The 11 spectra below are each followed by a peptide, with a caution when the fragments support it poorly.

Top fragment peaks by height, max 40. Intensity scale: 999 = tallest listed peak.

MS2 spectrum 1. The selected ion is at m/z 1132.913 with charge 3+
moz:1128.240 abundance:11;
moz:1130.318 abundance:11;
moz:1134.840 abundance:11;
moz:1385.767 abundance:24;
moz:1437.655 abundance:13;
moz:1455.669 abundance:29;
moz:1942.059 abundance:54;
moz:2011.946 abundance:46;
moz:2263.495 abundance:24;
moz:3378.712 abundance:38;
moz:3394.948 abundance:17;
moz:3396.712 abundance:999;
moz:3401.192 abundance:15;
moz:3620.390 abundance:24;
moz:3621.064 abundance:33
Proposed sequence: LIHQSYHGAM[+15.9949]DSVPLSGTTPLQM[+15.9949]LLEIGLDK
Posterior probability: 0.60
Matched peaks: y(12) at 1385.767 | y(18) at 1942.059 | b(13) at 1455.669 | b(19) at 2011.946 | b(13)-H2O at 1437.655 | precursor at 3396.712

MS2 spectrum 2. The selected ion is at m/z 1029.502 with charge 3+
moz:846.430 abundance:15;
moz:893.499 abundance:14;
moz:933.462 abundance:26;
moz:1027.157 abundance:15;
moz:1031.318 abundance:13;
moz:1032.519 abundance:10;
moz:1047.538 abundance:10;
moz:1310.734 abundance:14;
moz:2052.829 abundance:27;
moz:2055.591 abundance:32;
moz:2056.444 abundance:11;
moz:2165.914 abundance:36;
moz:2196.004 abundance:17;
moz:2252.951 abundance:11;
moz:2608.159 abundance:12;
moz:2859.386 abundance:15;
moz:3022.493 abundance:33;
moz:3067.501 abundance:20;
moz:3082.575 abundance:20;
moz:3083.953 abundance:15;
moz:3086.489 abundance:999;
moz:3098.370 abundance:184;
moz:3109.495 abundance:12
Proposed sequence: LDSVAQWM[+15.9949]EHFETWPAHLPIVAHAER
Posterior probability: 0.60
Matched peaks: y(12) at 1310.734 | precursor at 3086.489

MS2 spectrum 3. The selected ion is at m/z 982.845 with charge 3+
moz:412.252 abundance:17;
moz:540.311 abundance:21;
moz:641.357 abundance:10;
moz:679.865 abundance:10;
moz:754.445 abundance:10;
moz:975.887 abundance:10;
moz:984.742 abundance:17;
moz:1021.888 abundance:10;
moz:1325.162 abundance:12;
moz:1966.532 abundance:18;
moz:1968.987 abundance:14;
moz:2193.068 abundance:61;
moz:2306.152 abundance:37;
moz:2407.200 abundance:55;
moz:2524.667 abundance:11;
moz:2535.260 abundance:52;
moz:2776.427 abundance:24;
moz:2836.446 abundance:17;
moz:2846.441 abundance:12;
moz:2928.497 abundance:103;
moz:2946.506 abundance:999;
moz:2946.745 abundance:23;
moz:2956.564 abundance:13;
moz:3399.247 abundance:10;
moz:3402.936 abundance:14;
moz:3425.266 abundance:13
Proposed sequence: VAGALQTIETALAQYHLSQLC[+57.0215]VGFNGGK
Posterior probability: 0.60
Matched peaks: y(20) at 2193.068 | y(21) at 2306.152 | y(22) at 2407.200 | y(23) at 2535.260 | b(5) at 412.252 | b(6) at 540.311 | b(7) at 641.357 | b(8) at 754.445 | precursor at 2946.506

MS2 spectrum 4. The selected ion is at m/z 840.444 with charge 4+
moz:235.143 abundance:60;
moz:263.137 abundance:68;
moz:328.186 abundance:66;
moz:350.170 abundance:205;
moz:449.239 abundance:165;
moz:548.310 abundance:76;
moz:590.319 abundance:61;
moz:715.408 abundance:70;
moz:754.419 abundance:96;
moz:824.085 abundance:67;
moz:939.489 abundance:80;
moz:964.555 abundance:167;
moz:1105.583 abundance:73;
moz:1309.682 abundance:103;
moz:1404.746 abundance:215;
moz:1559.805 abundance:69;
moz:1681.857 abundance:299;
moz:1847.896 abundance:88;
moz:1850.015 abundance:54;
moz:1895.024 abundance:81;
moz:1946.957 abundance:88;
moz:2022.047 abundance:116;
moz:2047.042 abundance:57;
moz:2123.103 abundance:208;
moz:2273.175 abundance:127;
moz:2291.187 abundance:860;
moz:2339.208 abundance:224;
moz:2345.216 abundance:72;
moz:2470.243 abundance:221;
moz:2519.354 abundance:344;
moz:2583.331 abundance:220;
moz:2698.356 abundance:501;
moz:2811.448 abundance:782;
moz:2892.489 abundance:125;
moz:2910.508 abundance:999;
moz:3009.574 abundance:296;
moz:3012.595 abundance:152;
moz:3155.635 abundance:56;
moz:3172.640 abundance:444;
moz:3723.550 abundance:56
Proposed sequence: SVYVVLDLMESDLHQIIHSSQPLTLEHVR
Posterior probability: 0.99
Matched peaks: y(6) at 754.419 | y(8) at 964.555 | y(16) at 1895.024 | y(19)^2 at 1105.583 | y(20) at 2339.208 | y(21) at 2470.243 | y(21)^3 at 824.085 | y(22) at 2583.331 | y(23) at 2698.356 | y(24) at 2811.448 | y(25) at 2910.508 | y(26) at 3009.574 | y(27) at 3172.640 | b(3) at 350.170 | b(4) at 449.239 | b(5) at 548.310 | y(25)-H2O at 2892.489 | y(27)-NH3 at 3155.635 | internal-VY-CO at 235.143 | internal-VY at 263.137 | internal-VLD at 328.186

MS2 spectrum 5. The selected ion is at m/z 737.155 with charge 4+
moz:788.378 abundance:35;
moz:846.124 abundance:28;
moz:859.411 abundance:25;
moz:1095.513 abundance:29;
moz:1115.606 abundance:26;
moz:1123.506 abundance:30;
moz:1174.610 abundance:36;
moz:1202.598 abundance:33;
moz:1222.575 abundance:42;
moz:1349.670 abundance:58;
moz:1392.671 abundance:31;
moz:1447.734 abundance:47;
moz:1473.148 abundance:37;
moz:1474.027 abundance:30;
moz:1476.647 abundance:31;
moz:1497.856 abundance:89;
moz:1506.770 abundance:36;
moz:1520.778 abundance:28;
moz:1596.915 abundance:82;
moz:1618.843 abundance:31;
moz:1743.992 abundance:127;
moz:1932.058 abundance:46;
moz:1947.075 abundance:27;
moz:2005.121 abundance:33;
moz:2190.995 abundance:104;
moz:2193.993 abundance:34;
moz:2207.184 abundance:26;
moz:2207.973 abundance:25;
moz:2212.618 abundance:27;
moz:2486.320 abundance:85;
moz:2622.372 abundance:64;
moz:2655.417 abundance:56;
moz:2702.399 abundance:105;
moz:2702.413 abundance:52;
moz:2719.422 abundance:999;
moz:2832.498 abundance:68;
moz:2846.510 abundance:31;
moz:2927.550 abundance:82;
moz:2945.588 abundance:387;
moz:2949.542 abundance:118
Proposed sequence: ILPHHQNTGGFFVAVLVKKAPM[+15.9949]PWNK
Posterior probability: 0.90
Matched peaks: y(6) at 788.378 | y(7) at 859.411 | y(9) at 1115.606 | y(13) at 1497.856 | y(14) at 1596.915 | y(15) at 1743.992 | y(18) at 2005.121 | y(23) at 2622.372 | y(24) at 2719.422 | y(25) at 2832.498 | b(11) at 1202.598 | b(12) at 1349.670 | b(15) at 1618.843 | y(24)-CH4SO at 2655.417 | y(24)-NH3 at 2702.399 | a(11) at 1174.610 | precursor at 2945.588

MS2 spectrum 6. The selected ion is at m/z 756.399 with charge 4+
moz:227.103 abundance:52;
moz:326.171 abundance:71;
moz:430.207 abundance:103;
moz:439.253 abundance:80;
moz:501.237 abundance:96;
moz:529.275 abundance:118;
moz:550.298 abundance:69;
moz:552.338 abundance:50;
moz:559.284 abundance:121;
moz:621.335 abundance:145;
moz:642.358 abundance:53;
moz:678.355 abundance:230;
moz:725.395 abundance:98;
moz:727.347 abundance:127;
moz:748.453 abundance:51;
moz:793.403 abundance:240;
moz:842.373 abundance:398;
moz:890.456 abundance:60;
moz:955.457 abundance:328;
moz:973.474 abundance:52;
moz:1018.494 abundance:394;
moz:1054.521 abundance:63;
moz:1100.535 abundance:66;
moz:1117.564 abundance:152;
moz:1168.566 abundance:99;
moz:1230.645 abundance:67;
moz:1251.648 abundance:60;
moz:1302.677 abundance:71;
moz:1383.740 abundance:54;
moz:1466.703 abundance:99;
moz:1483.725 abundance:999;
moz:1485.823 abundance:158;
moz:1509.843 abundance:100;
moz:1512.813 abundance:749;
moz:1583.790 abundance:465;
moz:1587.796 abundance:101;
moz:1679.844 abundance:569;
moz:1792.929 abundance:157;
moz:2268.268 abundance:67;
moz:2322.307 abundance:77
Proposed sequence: IIITEDGEFKALQEWILETDGVSLM[+15.9949]R
Posterior probability: 0.60
Alternatives: HIADLAGNPEVILPVPAFNVINGGSHAGNK with an M+1 precursor, probability 0.15
Matched peaks (best match): y(5) at 621.335 | y(6) at 678.355 | y(7) at 793.403 | b(9) at 1018.494 | b(14) at 1587.796 | b(5)-H2O at 552.338

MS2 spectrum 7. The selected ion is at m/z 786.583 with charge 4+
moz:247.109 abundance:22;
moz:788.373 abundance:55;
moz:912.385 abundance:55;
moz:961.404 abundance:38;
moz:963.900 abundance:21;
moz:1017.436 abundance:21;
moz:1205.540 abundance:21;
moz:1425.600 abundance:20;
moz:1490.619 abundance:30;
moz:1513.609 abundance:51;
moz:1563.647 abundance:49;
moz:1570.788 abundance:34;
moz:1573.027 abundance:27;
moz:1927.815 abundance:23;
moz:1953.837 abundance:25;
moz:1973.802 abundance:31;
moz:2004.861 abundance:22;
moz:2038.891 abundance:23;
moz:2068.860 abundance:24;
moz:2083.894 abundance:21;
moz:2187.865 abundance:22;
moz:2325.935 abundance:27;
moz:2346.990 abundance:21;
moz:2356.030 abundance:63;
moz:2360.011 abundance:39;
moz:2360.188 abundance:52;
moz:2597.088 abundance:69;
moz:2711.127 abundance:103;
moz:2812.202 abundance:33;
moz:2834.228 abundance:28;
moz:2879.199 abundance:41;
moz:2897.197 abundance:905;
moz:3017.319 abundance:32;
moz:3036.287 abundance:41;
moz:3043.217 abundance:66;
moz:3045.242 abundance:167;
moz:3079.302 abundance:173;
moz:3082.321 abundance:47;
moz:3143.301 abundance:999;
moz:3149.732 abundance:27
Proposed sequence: VM[+15.9949]WNTAVHSEFM[+15.9949]HDHVDYGFQSC[+57.0215]EGK
Posterior probability: 0.90
Matched peaks: y(8) at 912.385 | y(19) at 2325.935 | y(22) at 2597.088 | y(23) at 2711.127 | y(24) at 2897.197 | b(2) at 247.109 | b(16) at 1953.837 | b(17) at 2068.860 | y(24)-H2O at 2879.199 | y(25)-H2O^2 at 1513.609 | b(17)-CH4SO at 2004.861 | precursor at 3143.301

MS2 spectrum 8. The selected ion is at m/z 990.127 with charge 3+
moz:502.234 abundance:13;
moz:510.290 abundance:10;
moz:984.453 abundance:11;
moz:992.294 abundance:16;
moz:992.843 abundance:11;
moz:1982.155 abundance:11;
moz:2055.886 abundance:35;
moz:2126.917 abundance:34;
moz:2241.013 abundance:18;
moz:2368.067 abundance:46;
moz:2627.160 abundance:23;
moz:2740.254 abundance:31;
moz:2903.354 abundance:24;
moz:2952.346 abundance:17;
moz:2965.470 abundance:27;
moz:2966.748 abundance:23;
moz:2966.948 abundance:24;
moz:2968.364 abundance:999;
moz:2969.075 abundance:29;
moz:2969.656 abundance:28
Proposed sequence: DILC[+57.0215]VQIAGLC[+57.0215]HDLGHGPFSHM[+15.9949]FDGR
Posterior probability: 0.60
Matched peaks: y(18) at 2055.886 | y(19) at 2126.917 | y(21) at 2368.067 | y(23) at 2627.160 | y(24) at 2740.254 | b(4) at 502.234 | precursor-NH3^3 at 984.453 | precursor at 2968.364

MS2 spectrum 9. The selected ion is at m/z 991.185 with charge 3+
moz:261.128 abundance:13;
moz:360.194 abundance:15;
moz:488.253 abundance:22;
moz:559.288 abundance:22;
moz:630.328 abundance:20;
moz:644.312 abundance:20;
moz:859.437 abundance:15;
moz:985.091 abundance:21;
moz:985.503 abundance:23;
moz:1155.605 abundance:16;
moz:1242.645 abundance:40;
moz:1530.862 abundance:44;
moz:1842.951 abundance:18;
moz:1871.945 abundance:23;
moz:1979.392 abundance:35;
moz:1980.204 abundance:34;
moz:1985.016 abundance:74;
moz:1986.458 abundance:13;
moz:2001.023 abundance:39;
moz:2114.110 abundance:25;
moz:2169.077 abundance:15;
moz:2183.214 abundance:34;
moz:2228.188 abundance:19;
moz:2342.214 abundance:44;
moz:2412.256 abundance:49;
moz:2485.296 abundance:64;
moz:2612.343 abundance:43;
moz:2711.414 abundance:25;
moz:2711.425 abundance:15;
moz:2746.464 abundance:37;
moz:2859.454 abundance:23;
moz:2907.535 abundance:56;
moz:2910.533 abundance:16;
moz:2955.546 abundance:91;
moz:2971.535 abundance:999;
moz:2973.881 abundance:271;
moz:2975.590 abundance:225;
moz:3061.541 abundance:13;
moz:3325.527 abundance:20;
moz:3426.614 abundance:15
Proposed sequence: LM[+15.9949]VQAADLLSAIHTSLHHGIQAQNGTTK
Posterior probability: 0.90
Matched peaks: y(17) at 1842.951 | y(19) at 2001.023 | y(20) at 2114.110 | y(22) at 2342.214 | y(24)^2 at 1242.645 | y(25) at 2612.343 | y(26) at 2711.425 | b(2) at 261.128 | b(3) at 360.194 | b(4) at 488.253 | b(5) at 559.288 | b(6) at 630.328 | precursor-NH3^3 at 985.503 | precursor at 2971.535

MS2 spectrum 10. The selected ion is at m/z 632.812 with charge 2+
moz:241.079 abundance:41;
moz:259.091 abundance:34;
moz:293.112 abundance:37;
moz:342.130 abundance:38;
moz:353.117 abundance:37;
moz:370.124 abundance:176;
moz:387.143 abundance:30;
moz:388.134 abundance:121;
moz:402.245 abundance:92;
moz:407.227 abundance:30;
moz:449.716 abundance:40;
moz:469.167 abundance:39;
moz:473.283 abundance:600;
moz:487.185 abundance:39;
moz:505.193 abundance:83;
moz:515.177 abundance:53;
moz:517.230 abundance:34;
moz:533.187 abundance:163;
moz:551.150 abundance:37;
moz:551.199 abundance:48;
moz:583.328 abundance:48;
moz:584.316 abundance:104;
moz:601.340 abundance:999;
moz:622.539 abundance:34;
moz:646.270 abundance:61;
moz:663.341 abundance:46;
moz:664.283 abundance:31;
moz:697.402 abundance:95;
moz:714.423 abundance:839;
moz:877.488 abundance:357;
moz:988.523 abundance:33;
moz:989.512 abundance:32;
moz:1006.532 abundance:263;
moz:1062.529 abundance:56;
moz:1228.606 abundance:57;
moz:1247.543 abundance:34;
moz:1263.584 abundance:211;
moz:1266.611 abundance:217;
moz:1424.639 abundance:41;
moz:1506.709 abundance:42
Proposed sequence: EEEYLQAQVR
Posterior probability: 0.99
Matched peaks: y(3) at 402.245 | y(4) at 473.283 | y(5) at 601.340 | y(6) at 714.423 | y(7) at 877.488 | y(8) at 1006.532 | b(2) at 259.091 | b(3) at 388.134 | b(4) at 551.199 | b(5) at 664.283 | y(5)-NH3 at 584.316 | y(6)-NH3 at 697.402 | y(8)-H2O at 988.523 | y(8)-NH3 at 989.512 | b(2)-H2O at 241.079 | b(3)-H2O at 370.124 | b(4)-H2O at 533.187 | b(5)-H2O at 646.270 | internal-EY at 293.112

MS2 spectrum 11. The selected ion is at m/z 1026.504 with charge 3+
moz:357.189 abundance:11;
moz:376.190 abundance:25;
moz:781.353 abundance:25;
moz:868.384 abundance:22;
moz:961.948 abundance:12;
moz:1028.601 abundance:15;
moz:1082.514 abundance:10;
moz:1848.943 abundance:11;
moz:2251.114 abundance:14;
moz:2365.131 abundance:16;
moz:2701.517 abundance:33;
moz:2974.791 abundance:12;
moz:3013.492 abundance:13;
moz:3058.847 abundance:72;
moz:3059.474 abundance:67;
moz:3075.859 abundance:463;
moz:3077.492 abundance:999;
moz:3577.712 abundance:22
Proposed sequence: WGLQDIDTIIDHASIGIM[+15.9949]TLSPFDQM[+15.9949]K
Posterior probability: 0.90
Matched peaks: y(6) at 781.353 | y(7) at 868.384 | y(9) at 1082.514 | y(17)^2 at 961.948 | y(21) at 2365.131 | b(3) at 357.189 | b(17) at 1848.943 | precursor at 3077.492

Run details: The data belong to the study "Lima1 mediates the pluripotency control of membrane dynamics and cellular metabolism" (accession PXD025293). In terms of species, the sample is from Mus musculus. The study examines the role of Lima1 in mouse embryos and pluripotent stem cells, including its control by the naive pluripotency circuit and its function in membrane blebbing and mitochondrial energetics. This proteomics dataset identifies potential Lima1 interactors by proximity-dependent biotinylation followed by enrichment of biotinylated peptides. Peptides were generated by digestion with trypsin. Instrument | timsTOF Pro. Processing: isotope clusters collapsed and converted to charge 1; other peaks left as measured.